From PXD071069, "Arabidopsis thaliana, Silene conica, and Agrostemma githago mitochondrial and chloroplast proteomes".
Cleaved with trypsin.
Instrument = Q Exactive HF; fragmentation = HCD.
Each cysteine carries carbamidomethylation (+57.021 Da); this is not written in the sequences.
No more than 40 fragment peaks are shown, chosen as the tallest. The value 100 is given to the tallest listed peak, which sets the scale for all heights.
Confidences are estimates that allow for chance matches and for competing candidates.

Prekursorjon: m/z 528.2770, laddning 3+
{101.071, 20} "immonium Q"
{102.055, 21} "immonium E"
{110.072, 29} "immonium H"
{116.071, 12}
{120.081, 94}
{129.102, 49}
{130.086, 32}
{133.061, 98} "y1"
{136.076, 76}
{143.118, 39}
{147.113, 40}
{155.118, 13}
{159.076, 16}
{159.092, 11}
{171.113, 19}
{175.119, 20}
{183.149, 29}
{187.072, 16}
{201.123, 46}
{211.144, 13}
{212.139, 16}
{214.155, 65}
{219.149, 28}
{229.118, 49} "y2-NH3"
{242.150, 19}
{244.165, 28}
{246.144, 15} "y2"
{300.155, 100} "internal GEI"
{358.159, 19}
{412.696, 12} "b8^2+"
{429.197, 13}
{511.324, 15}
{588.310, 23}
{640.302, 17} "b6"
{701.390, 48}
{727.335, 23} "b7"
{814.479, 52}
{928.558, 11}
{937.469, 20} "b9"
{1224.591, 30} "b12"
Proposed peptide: STSQHVSPITGEILN (90%)
Modifications: none
Monoisotopic mass: 1581.7999 Da
Error: +5.9 ppm
Intensity explained: 33%
Backbone bonds with an ion: 7 of 14
From protein: Small ribosomal subunit protein bS16cy (RPS16-1, O65686)
Neutral mass: 1581.809 Da
Order taken from the database: S1-V6, T10-E12